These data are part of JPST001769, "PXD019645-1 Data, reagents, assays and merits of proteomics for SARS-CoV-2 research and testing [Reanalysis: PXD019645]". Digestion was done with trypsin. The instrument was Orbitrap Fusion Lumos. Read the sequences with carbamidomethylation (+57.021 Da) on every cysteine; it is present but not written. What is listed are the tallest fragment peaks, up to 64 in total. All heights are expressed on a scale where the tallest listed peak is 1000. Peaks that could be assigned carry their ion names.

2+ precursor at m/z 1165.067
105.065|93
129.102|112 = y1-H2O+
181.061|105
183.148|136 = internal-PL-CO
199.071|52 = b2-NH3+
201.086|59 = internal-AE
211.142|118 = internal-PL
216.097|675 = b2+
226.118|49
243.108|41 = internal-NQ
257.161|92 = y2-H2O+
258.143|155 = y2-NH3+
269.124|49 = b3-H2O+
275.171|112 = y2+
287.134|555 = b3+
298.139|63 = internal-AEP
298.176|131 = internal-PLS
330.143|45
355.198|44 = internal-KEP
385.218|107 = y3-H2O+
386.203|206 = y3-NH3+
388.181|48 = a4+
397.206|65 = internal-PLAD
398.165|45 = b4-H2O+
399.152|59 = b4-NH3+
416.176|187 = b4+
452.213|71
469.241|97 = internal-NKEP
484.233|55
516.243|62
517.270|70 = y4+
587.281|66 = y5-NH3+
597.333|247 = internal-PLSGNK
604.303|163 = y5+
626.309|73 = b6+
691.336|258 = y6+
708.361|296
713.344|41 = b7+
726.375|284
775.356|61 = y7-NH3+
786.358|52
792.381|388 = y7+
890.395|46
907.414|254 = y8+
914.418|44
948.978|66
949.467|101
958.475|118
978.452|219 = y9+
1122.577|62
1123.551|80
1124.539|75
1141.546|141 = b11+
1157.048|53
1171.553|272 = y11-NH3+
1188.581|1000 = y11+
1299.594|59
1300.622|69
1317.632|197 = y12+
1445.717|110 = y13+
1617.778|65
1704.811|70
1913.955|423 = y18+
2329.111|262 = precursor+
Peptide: SQAEPLSGNKEPLADTSSNQQK
P(correct): 0.99
Modifications: none
Elemental formula: C95H157N29O39
Bond coverage: 15 of 21
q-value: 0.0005
Neutral mass: 2328.119 Da
Stretches of unproven order: S1-Q2, P5-L6, G8-N9, P12-L13, N19-Q20, Q21-K22